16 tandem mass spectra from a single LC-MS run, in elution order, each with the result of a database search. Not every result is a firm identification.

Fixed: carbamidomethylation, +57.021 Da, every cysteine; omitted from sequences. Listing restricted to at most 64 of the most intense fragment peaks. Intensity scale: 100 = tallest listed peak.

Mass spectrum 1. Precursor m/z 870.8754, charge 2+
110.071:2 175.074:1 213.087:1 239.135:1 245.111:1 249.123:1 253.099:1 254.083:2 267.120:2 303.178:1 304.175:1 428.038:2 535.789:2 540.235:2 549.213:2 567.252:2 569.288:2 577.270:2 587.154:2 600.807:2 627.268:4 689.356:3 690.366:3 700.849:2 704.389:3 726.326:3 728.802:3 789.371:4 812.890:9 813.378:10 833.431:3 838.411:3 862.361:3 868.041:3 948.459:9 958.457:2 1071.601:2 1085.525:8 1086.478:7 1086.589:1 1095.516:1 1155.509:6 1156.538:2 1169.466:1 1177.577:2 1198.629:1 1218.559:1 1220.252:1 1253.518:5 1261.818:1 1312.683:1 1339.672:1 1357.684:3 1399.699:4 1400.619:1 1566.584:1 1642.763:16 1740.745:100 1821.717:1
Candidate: S(ph)SSSNLHDETESLVR, probability 0.45 / SSS(ph)SNLHDETESLVR, probability 0.30 / SS(ph)SSNLHDETESLVR, probability 0.05 / SSSS(ph)NLHDETESLVR, probability 0.05
These differ only in where the modification sits.
What each peak is for the leading candidate:
  110.071 imm. H
  704.389 y6
  833.431 y7
  862.361 parent-NH3++
  948.459 y8
  1085.525 y9
  1169.466 b11-H3PO4
  1198.629 y10
  1399.699 y12
  1740.745 parent

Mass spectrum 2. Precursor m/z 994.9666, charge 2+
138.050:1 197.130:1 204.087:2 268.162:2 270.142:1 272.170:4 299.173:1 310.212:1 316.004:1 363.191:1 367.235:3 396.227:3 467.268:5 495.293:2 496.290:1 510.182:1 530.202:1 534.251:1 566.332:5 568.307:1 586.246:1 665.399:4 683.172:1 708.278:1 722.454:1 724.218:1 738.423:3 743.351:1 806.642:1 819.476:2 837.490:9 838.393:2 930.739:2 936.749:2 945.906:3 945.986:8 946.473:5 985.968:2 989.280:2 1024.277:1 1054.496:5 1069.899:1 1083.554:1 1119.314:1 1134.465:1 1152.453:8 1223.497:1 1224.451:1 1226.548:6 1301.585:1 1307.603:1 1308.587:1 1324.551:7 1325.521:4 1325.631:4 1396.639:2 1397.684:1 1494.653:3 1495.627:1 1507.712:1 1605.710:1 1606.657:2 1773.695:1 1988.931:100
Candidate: VPAVQAVTAPTAEDEAS(ph)PR, probability 0.95
Formula: C81H134N23O33P
What each peak is:
  197.130 b2
  268.162 b3
  272.170 y2
  299.173 internal AVQ
  367.235 b4
  396.227 internal PAVQ
  495.293 b5
  566.332 b6
  665.399 b7
  819.476 b9-H2O
  837.490 b9
  945.986 parent-H3PO4++
  985.968 parent-H2O++
  1054.496 y10-H3PO4
  1134.465 y10-H2O
  1152.453 y10
  1223.497 y11
  1226.548 y12-H3PO4
  1324.551 y12
  1325.631 y13-H3PO4
  1494.653 y14
  1605.710 y15-NH3
  1988.931 parent

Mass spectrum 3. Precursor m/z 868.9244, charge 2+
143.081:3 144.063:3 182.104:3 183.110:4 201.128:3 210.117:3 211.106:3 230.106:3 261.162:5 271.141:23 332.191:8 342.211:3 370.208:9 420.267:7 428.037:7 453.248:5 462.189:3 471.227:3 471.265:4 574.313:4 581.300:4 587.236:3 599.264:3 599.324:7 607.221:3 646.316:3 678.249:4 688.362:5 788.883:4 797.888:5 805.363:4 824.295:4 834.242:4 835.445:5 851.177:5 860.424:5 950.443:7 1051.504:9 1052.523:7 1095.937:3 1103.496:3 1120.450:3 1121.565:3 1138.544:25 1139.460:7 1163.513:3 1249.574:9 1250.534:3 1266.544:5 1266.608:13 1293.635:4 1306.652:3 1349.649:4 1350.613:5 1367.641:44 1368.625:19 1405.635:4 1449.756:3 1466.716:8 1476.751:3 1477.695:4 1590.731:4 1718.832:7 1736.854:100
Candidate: AAQVTQSTDFNELANK, probability 0.99
Formula: C73H117N21O28
What each peak is:
  143.081 b2
  271.141 b3
  332.191 y3
  342.211 a4
  370.208 b4
  453.248 b5-H2O
  471.265 b5
  574.313 y5
  581.300 b6-H2O
  599.324 b6
  688.362 y6
  788.883 y14-H2O++
  797.888 y14++
  835.445 y7
  860.424 parent-NH3++
  950.443 y8
  1051.504 y9
  1138.544 y10
  1163.513 b11
  1249.574 y11-NH3
  1266.608 y11
  1349.649 y12-H2O
  1350.613 y12-NH3
  1367.641 y12
  1405.635 b13
  1466.716 y13
  1590.731 b15
  1736.854 parent

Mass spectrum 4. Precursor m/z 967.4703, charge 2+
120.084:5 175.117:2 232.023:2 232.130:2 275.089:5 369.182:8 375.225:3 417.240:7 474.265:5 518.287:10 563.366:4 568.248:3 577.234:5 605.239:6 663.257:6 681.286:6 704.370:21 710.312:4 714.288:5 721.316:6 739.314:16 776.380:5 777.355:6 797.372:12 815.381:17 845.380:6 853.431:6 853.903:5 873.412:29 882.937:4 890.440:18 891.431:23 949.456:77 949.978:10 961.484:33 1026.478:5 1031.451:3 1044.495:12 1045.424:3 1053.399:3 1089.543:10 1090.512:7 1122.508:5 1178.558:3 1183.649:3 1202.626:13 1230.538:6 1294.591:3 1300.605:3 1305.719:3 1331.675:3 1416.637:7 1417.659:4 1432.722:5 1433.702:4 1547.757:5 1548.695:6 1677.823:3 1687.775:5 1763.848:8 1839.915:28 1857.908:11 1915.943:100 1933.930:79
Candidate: SVAEDTELQAWWTEIR, probability 0.99
Formula: C86H128N22O29
What each peak is:
  175.117 y1
  369.182 b4-H2O
  417.240 y3
  518.287 y4
  704.370 y5
  714.288 b7-H2O
  845.380 b8
  873.412 y6-NH3
  890.440 y6
  961.484 y7
  1026.478 b10-H2O
  1044.495 b10
  1089.543 y8
  1202.626 y9
  1331.675 y10
  1416.637 b12
  1432.722 y11
  1547.757 y12
  1933.930 parent

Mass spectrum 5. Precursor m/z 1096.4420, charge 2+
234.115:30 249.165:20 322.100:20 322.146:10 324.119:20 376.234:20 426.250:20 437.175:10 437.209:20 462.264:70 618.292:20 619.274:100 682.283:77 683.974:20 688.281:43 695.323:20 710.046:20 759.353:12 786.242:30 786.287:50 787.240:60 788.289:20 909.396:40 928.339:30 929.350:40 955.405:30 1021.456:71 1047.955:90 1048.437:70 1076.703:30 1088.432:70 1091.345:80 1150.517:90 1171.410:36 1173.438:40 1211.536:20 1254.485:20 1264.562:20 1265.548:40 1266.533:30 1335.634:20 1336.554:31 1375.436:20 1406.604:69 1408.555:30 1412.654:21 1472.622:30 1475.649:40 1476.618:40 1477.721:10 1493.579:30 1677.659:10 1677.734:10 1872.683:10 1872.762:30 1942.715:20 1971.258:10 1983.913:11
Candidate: YLEM(ox)EPEIQDAAS(ph)PSNSSQ, probability 0.70 / YLEM(ox)EPEIQDAASPSNS(ph)SQ, probability 0.15 / YLEM(ox)EPEIQDAASPSNSS(ph)Q, probability 0.05
These differ only in where the modification sits.
What each peak is for the leading candidate:
  619.274 y6
  682.283 b5
  688.281 y7-H3PO4
  928.339 y9
  1021.456 b8
  1171.410 y11
  1264.562 b10
  1406.604 b12
  1412.654 y14-H3PO4
  1475.649 b13-H3PO4
  1493.579 y14-NH3

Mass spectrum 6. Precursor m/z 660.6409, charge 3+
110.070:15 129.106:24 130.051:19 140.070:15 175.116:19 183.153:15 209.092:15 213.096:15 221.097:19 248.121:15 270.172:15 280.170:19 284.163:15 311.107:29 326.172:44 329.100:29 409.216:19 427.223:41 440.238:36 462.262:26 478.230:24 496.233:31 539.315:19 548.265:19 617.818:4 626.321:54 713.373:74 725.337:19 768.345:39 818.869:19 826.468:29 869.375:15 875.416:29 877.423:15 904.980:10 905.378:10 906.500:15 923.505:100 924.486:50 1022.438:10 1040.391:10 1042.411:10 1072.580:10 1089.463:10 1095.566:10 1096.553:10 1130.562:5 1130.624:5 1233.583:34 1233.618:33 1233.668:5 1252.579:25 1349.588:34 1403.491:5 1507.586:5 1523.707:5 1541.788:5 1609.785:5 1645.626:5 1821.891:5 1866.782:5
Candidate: ETLTSVSS(ph)GDPLSSVQHR, probability 0.50 / ETLTSVS(ph)SGDPLSSVQHR, probability 0.45
These differ only in where the modification sits.
What each peak is for the leading candidate:
  110.070 imm. H
  175.116 y1
  326.172 b3-H2O
  427.223 b4-H2O
  440.238 y3
  462.262 y8++
  539.315 y4
  713.373 y6
  768.345 y14++
  818.869 y15++
  826.468 y7
  875.416 y16++
  923.505 y8
  1095.566 y10
  1349.588 y12

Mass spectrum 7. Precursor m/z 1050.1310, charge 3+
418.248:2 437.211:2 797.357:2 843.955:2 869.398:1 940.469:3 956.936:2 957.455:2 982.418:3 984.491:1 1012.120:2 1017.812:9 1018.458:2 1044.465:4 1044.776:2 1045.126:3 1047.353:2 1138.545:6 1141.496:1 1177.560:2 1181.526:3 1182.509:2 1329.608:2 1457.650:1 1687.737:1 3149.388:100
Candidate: DLEPTRLDES(ph)PKTEEFGAANASTGDFDR, probability 0.90
Formula: C129H199N36O54P
What each peak is:
  437.211 y3
  797.357 y7
  940.469 b8
  956.936 y18++
  982.418 y9
  1044.465 parent-NH3+++
  1138.545 b10-H3PO4
  1181.526 y12
  1457.650 y14
  1687.737 y16

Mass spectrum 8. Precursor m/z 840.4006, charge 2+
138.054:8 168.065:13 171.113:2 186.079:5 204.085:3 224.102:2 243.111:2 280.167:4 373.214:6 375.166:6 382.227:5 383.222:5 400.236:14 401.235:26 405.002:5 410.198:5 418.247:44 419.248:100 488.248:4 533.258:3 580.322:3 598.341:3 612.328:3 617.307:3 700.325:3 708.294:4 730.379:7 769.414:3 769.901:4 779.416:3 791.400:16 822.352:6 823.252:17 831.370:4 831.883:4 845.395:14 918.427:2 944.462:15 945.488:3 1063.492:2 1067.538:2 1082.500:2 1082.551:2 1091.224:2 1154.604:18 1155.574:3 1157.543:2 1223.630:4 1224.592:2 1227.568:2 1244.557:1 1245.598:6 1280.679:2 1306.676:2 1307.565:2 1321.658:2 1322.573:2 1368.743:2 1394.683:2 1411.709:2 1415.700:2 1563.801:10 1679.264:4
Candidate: AVSTS(ph)PIVDLEDTPR, probability 0.85 / AVST(ph)SPIVDLEDTPR, probability 0.10
These differ only in where the modification sits.
Formula: C68H115N18O29P
What each peak is for the leading candidate:
  171.113 b2
  373.214 y3
  488.248 y4
  612.328 y11-H3PO4++
  730.379 y6
  791.400 parent-H3PO4++
  831.883 parent-NH3++
  845.395 y7
  944.462 y8
  1063.492 b10
  1154.604 y10
  1223.630 y11-H3PO4
  1307.565 b12
  1411.709 y13-H3PO4

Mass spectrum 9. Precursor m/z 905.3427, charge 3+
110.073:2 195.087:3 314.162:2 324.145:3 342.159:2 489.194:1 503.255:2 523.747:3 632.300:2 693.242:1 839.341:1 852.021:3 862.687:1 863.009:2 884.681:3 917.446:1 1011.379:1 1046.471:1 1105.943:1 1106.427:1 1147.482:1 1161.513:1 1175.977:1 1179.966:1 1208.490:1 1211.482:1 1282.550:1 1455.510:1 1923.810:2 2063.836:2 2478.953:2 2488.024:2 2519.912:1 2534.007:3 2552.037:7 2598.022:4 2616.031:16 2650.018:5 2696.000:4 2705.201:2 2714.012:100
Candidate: HGFM(ox)GM(ox)GGGSSSSS(ph)SSDEEREGAAER, probability 0.15 / HGFM(ox)GM(ox)GGGSSSS(ph)SSSDEEREGAAER, probability 0.15 / HGFM(ox)GM(ox)GGGSS(ph)SSSSSDEEREGAAER, probability 0.15 / HGFM(ox)GM(ox)GGGSSS(ph)SSSSDEEREGAAER, probability 0.15
These differ only in where the modification sits.
What each peak is for the leading candidate:
  110.073 imm. H
  195.087 b2
  314.162 a3
  324.145 b3-H2O
  342.159 b3
  489.194 b4
  503.255 y5
  523.747 y9++
  632.300 y6
  693.242 b6
  917.446 y8
  1011.379 y20++
  1046.471 y9
  1161.513 y10
  1211.482 y24-H3PO4++
  1455.510 b16-H3PO4
  1923.810 y20-H3PO4
  2478.953 y25-H3PO4
  2519.912 y24
  2714.012 parent

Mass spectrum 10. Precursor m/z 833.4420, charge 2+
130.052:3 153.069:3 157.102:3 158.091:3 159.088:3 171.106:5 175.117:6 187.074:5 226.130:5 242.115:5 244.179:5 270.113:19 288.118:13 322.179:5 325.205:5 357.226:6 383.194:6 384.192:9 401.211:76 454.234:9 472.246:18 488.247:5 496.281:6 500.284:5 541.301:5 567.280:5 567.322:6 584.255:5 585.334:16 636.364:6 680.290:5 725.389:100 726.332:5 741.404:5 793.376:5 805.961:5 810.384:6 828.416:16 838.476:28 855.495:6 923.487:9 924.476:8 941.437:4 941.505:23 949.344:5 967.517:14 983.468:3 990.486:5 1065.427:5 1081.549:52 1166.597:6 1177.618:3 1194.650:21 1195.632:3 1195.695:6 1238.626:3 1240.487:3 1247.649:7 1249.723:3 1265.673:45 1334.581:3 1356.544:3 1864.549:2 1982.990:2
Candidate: DATIAINELPQVPER, probability 0.99
Formula: C72H120N20O25
What each peak is:
  158.091 y1-NH3
  175.117 y1
  187.074 b2
  270.113 b3-H2O
  288.118 b3
  383.194 b4-H2O
  384.192 y3-NH3
  401.211 b4
  454.234 b5-H2O
  472.246 b5
  500.284 y4
  567.322 b6-H2O
  585.334 b6
  725.389 y6
  810.384 b8-H2O
  828.416 b8
  838.476 y7
  923.487 b9-H2O
  924.476 b9-NH3
  941.505 b9
  967.517 y8
  1081.549 y9
  1166.597 b11
  1177.618 y10-NH3
  1194.650 y10
  1247.649 b12-H2O
  1265.673 b12

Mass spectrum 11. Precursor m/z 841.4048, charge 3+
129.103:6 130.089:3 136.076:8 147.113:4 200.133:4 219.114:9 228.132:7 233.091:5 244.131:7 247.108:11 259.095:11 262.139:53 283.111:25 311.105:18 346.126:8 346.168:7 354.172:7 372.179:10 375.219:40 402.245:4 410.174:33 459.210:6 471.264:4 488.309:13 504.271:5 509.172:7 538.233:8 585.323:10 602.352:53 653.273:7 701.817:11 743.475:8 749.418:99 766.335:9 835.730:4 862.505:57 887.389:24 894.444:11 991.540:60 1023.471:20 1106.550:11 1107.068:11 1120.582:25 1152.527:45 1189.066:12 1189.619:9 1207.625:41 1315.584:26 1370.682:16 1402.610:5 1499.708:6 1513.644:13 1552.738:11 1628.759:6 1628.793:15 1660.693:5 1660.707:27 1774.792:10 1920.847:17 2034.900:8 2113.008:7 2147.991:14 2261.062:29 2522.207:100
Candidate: M(ox)YVQDKIEEYSEELFNLLDK, probability 0.99
Formula: C113H172N24O39S
What each peak is:
  129.103 y1-H2O
  136.076 imm. Y
  147.113 y1
  228.132 internal VQ
  244.131 y2-H2O
  247.108 b2-CH4SO
  262.139 y2
  283.111 a2
  311.105 b2
  346.126 internal SEE
  372.179 internal IEE
  375.219 y3
  410.174 b3
  459.210 internal SEEL
  488.309 y4
  538.233 b4
  585.323 y5-NH3
  602.352 y5
  653.273 b5
  701.817 b11++
  749.418 y6
  766.335 b12++
  835.730 parent-NH3+++
  862.505 y7
  887.389 b14++
  894.444 b7
  991.540 y8
  1023.471 b8
  1106.550 y18++
  1120.582 y9
  1152.527 b9
  1189.619 y10-H2O
  1207.625 y10
  1315.584 b10
  1370.682 y11
  1402.610 b11
  1499.708 y12
  1513.644 b12-H2O
  1628.759 y13
  1660.707 b13
  1920.847 b15
  2034.900 b16
  2113.008 y17
  2147.991 b17
  2261.062 b18
  2522.207 parent

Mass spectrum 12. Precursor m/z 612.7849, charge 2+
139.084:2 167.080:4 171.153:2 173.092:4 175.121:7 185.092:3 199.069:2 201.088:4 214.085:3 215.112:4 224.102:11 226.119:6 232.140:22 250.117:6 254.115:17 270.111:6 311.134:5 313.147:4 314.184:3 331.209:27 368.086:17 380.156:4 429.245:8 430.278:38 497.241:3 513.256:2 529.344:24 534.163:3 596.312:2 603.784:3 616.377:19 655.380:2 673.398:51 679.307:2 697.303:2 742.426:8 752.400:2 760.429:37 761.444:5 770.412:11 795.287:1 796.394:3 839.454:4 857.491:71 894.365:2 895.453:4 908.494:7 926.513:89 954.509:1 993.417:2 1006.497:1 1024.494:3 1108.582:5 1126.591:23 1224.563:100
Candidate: AES(ph)PSGSVVVGR, probability 0.99
Formula: C47H82N15O21P
What each peak is:
  167.080 internal PS-H2O
  173.092 a2
  175.121 y1
  185.092 internal PS
  201.088 b2
  215.112 y2-NH3
  232.140 y2
  270.111 b3-H3PO4
  314.184 y3-NH3
  331.209 y3
  368.086 b3
  429.245 y9++
  430.278 y4
  529.344 y5
  534.163 b5-H2O
  603.784 parent-H2O++
  616.377 y6
  655.380 y7-H2O
  673.398 y7
  697.303 b8-H3PO4
  742.426 y8-H2O
  760.429 y8
  795.287 b8
  796.394 b9-H3PO4
  857.491 y9
  894.365 b9
  895.453 b10-H3PO4
  926.513 y10-H3PO4
  993.417 b10
  1024.494 y10
  1224.563 parent

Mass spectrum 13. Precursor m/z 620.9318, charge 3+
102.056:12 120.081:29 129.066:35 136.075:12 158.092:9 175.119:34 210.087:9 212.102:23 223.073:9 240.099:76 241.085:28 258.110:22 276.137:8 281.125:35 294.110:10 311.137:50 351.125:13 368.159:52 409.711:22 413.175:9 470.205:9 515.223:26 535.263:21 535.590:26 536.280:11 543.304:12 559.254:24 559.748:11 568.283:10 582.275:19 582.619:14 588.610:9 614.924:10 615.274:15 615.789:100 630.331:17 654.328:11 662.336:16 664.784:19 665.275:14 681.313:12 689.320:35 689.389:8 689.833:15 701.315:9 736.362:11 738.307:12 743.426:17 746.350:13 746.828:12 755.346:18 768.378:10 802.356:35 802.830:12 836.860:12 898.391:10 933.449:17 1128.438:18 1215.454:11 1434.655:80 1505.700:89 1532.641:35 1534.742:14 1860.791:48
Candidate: EQAGFLS(ph)DDEEQTRR, probability 0.98
Formula: C72H114N23O33P
What each peak is:
  102.056 a1
  120.081 imm. F
  129.066 internal AG
  158.092 y1-NH3
  175.119 y1
  240.099 b2-H2O
  241.085 b2-NH3
  258.110 b2
  276.137 internal AGF
  311.137 b3-H2O
  368.159 b4-H2O
  409.711 y6++
  515.223 b5-H2O
  543.304 y4-NH3
  559.254 y9-H3PO4++
  614.924 parent-H2O+++
  615.789 y10-H3PO4++
  664.784 y10++
  689.320 y11-H3PO4++
  738.307 y11++
  802.356 y13++
  933.449 y7
  1215.454 y9
  1434.655 y12-H3PO4
  1505.700 y13-H3PO4
  1532.641 y12
  1860.791 parent

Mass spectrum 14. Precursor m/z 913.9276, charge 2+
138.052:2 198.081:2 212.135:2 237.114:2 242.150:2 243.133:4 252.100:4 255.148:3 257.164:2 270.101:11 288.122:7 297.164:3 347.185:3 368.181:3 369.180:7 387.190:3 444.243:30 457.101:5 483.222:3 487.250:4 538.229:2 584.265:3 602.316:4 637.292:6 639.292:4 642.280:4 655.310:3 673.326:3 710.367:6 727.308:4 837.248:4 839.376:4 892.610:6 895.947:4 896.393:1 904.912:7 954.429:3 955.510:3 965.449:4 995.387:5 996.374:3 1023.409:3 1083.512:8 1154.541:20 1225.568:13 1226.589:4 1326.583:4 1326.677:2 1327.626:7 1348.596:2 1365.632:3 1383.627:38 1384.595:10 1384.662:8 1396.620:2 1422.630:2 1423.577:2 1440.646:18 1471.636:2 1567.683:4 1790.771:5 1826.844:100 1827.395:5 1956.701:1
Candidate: DATVNTAAENTHSAPSQL, probability 0.90
Formula: C74H119N23O31
What each peak is:
  242.150 y2-H2O
  243.133 y2-NH3
  288.122 b3
  369.180 b4-H2O
  387.190 b4
  444.243 y4
  483.222 b5-H2O
  584.265 b6-H2O
  602.316 y6
  655.310 b7-H2O
  673.326 b7
  839.376 b17-H2O++
  904.912 parent-H2O++
  1083.512 y10
  1154.541 y11
  1225.568 b12
  1365.632 b14-H2O
  1383.627 b14
  1440.646 y14
  1567.683 b16

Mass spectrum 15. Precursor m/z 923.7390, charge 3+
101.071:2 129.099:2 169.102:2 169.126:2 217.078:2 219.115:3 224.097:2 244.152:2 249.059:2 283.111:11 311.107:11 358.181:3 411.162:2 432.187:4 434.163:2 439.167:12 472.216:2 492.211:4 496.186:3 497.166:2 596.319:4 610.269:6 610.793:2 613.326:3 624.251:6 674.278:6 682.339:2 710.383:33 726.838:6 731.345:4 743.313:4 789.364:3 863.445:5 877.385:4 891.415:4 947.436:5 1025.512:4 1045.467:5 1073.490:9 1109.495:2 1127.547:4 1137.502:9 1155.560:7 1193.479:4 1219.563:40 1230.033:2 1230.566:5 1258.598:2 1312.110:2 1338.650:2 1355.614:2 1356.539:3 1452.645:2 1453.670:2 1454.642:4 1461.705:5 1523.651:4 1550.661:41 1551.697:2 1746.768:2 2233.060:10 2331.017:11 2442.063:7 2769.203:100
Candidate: M(ox)YQGGAGGERPVPPYGGSDS(ph)PPSGAGPK, probability 0.85
Formula: C115H174N33O43PS
What each peak is:
  101.071 imm. Q
  283.111 a2
  311.107 b2
  411.162 a3
  432.187 b4-CH4SO
  439.167 b3
  472.216 internal PPYGG
  496.186 b4
  610.269 b12++
  613.326 y7
  624.251 b6
  710.383 y8
  726.838 y16-H3PO4++
  877.385 y9
  1073.490 y22++
  1137.502 y24++
  1155.560 b12-CH4SO
  1193.479 y13
  1219.563 b12
  1230.033 y26++
  1355.614 y15-H3PO4
  1356.539 y14
  1550.661 y16
  1746.768 y18
  2233.060 y25-H3PO4
  2331.017 y25
  2442.063 y26-NH3
  2769.203 parent

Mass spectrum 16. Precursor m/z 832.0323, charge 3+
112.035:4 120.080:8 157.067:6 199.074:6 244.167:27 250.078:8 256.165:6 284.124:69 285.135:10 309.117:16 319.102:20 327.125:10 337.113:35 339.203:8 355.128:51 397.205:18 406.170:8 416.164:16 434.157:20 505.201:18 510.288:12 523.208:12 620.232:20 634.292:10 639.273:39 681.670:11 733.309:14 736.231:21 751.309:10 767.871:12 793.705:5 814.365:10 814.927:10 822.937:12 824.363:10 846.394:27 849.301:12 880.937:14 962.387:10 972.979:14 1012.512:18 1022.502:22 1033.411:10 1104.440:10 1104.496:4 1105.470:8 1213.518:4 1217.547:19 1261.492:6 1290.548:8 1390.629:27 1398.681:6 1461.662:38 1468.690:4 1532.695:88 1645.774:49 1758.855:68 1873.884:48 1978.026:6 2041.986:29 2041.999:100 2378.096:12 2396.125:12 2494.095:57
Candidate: (pyro)-QSSS(ph)PADLLAAINEREDEM(ox)NPK, probability 0.75 / (pyro)-QSS(ph)SPADLLAAINEREDEM(ox)NPK, probability 0.20 / (pyro)-QS(ph)SSPADLLAAINEREDEM(ox)NPK, probability 0.05
These differ only in where the modification sits.
What each peak is for the leading candidate:
  199.074 b2
  244.167 y2
  256.165 internal LAA
  284.124 internal PAD
  355.128 b4-H3PO4
  397.205 internal PADL
  523.208 b6-H3PO4
  634.292 y5
  639.273 y10++
  736.231 b7
  849.301 b8
  962.387 b9
  972.979 y17++
  1033.411 b10
  1104.440 b11
  1217.547 b12
  1390.629 y11
  1461.662 y12
  1532.695 y13
  1645.774 y14
  1758.855 y15
  1873.884 y16
  2041.986 y18
  2494.095 parent

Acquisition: The study looks for phosphoproteins that act downstream of SnRK2 protein kinases in abscisic acid (ABA) signalling in the moss Physcomitrella patens. Phosphoproteomes of a SnRK2 quadruple knockout mutant were measured by label-free LC-MS/MS, presumably alongside wild type. Conditions of this sample: organism: Physcomitrella patens. Cleavage enzyme: trypsin. Instrument: TripleTOF 5600.